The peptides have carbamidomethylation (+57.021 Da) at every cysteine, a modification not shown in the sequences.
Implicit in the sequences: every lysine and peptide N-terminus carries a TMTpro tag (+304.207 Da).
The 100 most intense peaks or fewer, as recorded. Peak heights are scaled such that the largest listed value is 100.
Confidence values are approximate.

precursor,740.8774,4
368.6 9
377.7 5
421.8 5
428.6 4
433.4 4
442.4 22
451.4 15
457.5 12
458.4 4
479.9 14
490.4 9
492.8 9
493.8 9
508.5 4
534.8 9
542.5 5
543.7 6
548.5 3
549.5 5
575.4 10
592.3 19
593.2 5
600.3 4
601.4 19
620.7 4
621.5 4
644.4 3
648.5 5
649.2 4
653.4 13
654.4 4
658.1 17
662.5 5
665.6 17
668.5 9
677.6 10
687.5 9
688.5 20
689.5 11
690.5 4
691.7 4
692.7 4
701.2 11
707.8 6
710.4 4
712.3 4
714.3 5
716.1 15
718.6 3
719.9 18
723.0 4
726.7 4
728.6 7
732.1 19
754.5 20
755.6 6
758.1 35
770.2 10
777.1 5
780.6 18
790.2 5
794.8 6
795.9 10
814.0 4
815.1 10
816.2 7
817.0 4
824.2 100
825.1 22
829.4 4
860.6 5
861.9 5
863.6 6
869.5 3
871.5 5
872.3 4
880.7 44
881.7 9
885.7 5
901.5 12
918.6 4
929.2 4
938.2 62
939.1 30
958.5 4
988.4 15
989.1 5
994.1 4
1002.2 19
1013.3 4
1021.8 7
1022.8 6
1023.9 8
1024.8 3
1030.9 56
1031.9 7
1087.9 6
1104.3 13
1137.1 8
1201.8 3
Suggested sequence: GAGYTFGQDISETFNHAN(+0.98)GLTLVSR (highly likely)
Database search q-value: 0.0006
Peak labels: [(433.4, "b2+"), (490.4, "b3+"), (575.4, "y5+"), (653.4, "b4+"), (654.4, "b4+ 13C"), (665.6, "y12++"), (668.5, "y18+++"), (687.5, "y19+++"), (688.5, "y6+"), (689.5, "y6+ 13C"), (716.1, "y13++"), (754.5, "b5+"), (755.6, "b5+ 13C"), (770.2, "y21+++"), (780.6, "y14++"), (815.1, "y15-H2O++"), (824.2, "y15++"), (860.6, "y8+"), (880.7, "y16++"), (901.5, "b6+"), (938.2, "y17++"), (958.5, "b7+"), (1002.2, "y18++"), (1030.9, "y19++"), (1104.3, "y20++"), (1137.1, "b19++")]

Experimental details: Source organism: Homo sapiens. Recorded for this sample: strain: Ramos; material: cells. Proteolysis was carried out with trypsin. Peptide fragmentation: CID. MS2 resolution: low (0.5 m/z tolerance).